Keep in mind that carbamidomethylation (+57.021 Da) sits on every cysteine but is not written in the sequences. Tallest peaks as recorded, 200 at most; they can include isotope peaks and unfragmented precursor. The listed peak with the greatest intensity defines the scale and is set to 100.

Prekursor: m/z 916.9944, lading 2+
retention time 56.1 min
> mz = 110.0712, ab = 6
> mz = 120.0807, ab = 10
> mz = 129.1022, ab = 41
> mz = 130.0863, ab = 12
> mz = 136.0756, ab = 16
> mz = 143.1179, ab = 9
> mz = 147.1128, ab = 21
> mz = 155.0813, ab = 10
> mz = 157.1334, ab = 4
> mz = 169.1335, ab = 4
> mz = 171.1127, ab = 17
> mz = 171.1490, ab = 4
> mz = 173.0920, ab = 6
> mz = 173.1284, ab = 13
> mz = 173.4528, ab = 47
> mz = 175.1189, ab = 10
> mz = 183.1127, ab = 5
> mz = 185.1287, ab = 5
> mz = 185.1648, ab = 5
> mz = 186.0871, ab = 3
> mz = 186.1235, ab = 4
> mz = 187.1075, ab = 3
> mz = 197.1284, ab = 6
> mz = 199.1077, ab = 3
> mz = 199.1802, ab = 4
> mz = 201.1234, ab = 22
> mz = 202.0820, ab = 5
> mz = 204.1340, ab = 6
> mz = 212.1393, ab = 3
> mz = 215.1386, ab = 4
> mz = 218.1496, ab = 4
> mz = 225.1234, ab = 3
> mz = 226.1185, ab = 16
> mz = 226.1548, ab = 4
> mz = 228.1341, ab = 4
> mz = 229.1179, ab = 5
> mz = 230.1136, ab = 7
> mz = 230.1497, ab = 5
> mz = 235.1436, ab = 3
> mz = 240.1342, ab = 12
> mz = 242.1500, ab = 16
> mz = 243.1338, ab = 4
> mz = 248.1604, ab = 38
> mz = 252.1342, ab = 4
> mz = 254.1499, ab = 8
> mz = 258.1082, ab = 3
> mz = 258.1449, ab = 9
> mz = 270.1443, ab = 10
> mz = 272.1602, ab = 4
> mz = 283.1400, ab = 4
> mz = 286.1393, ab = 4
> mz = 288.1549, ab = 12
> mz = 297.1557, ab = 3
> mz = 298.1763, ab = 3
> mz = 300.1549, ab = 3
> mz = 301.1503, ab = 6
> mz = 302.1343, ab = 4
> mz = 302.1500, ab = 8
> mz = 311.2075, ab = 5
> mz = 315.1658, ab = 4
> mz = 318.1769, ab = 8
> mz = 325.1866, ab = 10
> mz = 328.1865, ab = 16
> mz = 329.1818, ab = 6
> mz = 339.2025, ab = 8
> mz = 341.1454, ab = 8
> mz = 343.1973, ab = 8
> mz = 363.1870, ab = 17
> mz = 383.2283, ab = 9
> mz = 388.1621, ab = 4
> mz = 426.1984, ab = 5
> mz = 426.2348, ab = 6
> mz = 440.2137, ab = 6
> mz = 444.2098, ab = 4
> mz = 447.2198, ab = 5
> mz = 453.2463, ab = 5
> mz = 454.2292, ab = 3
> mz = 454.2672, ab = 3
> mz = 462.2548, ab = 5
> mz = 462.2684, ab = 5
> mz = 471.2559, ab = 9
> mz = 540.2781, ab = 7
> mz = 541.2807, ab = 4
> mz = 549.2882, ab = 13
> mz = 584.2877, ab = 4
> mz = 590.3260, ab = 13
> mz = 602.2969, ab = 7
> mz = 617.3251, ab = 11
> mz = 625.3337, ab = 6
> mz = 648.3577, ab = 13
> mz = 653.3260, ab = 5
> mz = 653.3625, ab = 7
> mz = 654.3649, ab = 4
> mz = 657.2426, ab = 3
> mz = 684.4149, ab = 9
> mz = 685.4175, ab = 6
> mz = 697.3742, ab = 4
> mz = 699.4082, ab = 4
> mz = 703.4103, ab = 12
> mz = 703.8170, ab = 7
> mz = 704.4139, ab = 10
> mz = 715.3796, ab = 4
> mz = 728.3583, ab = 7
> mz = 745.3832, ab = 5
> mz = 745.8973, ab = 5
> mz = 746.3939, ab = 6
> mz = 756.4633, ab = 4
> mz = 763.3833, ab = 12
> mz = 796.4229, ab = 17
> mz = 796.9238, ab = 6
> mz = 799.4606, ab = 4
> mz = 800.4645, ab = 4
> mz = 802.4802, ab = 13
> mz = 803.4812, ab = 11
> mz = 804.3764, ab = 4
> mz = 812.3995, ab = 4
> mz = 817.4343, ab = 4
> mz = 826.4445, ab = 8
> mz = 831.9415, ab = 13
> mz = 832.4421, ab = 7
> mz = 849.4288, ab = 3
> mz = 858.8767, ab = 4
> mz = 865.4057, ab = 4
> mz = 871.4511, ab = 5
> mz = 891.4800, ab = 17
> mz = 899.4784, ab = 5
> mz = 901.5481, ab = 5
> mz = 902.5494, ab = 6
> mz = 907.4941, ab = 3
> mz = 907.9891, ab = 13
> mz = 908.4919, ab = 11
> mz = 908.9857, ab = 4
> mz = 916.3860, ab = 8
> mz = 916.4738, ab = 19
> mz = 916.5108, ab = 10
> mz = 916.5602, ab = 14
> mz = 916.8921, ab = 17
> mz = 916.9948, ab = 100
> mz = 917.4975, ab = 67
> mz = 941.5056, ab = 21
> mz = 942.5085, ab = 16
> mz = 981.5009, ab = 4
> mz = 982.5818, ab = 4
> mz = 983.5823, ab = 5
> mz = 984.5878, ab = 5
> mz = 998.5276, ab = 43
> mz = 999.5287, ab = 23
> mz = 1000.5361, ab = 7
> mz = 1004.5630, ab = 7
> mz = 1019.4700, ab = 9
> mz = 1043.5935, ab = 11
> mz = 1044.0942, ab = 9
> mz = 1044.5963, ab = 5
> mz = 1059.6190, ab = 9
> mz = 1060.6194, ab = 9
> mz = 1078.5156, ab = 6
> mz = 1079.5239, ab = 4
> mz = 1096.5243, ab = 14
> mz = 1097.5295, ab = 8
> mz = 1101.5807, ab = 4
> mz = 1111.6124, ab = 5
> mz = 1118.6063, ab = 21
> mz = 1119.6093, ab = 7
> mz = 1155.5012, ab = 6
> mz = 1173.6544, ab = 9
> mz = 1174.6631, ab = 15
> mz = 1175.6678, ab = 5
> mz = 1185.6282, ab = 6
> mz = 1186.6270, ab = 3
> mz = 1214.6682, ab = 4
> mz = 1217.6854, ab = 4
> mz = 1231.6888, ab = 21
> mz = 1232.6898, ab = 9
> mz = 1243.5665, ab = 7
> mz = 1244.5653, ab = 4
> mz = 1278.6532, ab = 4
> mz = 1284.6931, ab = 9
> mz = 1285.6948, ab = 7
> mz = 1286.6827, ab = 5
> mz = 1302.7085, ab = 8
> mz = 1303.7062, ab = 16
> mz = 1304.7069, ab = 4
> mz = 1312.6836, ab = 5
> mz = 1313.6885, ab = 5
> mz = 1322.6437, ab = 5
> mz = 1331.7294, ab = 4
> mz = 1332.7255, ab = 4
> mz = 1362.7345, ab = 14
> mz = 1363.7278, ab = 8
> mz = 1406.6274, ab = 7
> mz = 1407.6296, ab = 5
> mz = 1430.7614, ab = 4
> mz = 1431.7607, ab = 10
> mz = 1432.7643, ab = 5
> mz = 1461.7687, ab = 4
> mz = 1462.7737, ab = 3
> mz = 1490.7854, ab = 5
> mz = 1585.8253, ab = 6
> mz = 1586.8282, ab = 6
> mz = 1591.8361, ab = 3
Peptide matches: {"GLATQMLNLKDVSVDTK": 0.99}
Molecular formula: C78H137N21O27S; Monoisotopic mass: 1831.9713 Da; Precursor error: +1.6 ppm; Matched intensity: 39%; Source protein: DUF945 domain-containing protein (SMUL_0595, A0AA86AJI4); Organism: Sulfurospirillum multivorans; Order taken from the database: G1-L2
Annotated peaks:
147.1128  y1
248.1604  y2
363.1870  y3
462.2548  y4
549.2882  y5
648.3577  y6
763.3833  y7
891.4800  y8
1004.5630  y9
1118.6063  y10
1231.6888  y11
1362.7345  y12
1490.7854  y13
745.8973  y13 2+
1591.8361  y14
796.4229  y14 2+
831.9415  y15 2+
171.1127  b2
242.1500  b3
343.1973  b4
471.2559  b5
602.2969  b6
715.3796  b7
1185.6282  b11
1284.6931  b12
1585.8253  b15
129.1022  y1-H2O
130.0863  y1-NH3
230.1497  y2-H2O
1101.5807  y10-NH3
1214.6682  y11-NH3
325.1866  b4-H2O
453.2463  b5-H2O
454.2292  b5-NH3
584.2877  b6-H2O
697.3742  b7-H2O
812.3995  b8-NH3
143.1179  a2
907.9891  prec-H2O 2+
916.9948  prec 2+
283.1400  internal ATQ-H2O
301.1503  internal ATQ
302.1343  internal DVS
746.3939  y13 2+ iso1
796.9238  y14 2+ iso1
832.4421  y15 2+ iso1
908.4919  prec-H2O 2+ iso1
908.9857  prec-H2O 2+ iso2
917.4975  prec 2+ iso1
1119.6093  y10 iso1
1186.6270  b11 iso1
1232.6898  y11 iso1
1285.6948  b12 iso1
1363.7278  y12 iso1
1586.8282  b15 iso1

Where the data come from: Organisms in this study: Sulfurospirillum multivorans and Sulfurospirillum cavolei NBRC 109482. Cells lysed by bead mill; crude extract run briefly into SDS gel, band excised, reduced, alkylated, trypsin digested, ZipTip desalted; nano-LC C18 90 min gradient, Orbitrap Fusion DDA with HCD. Experimental condition: material: cells; extract: crude extract, short SDS gel cleanup. Digest: trypsin. Mass spectrometer Orbitrap Fusion, fragmentation HCD.